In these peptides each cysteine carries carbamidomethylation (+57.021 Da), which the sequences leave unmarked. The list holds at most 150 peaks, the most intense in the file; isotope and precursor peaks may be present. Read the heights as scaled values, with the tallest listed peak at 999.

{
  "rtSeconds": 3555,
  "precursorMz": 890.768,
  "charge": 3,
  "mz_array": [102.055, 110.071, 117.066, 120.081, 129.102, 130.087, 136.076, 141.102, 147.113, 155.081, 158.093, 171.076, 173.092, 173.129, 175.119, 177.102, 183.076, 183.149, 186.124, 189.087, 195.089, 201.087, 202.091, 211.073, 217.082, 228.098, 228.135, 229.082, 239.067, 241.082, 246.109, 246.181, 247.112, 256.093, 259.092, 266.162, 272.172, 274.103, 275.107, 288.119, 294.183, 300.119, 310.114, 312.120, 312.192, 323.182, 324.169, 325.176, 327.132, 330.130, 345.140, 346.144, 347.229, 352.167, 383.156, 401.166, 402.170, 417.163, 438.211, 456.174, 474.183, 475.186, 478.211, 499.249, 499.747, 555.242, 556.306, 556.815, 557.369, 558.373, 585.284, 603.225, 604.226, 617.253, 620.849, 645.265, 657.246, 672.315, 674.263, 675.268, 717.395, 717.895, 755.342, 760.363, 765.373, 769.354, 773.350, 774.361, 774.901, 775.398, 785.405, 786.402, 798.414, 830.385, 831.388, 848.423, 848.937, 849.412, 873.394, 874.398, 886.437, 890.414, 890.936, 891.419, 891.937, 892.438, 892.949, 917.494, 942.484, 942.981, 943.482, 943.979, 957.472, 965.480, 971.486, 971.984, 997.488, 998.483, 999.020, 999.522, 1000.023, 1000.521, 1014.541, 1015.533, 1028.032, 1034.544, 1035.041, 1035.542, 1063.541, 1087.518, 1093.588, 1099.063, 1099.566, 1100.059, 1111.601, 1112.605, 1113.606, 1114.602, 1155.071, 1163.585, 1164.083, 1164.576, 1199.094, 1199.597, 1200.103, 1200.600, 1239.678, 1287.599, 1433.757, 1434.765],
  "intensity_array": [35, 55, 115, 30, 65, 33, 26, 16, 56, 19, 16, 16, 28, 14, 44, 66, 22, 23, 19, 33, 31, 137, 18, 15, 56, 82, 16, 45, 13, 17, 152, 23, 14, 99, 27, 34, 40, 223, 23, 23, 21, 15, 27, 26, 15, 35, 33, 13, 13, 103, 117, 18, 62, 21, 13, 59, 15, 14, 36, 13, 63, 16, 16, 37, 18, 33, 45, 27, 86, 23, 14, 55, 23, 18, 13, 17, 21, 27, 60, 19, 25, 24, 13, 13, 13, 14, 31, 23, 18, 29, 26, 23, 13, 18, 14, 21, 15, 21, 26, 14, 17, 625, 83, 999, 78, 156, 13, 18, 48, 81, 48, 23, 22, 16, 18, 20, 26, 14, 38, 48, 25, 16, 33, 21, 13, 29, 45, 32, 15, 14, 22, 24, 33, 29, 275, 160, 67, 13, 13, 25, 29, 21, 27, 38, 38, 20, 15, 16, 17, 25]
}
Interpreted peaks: no ion series assigned
Interpretation: unknown

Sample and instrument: Species listed for the study: Escherichia coli and Homo sapiens. Sample details: strain: HEK-293; material: cells; method: Q Exactive, data-dependent HCD, unlabeled. Digestion: trypsin. The fragments were produced by HCD.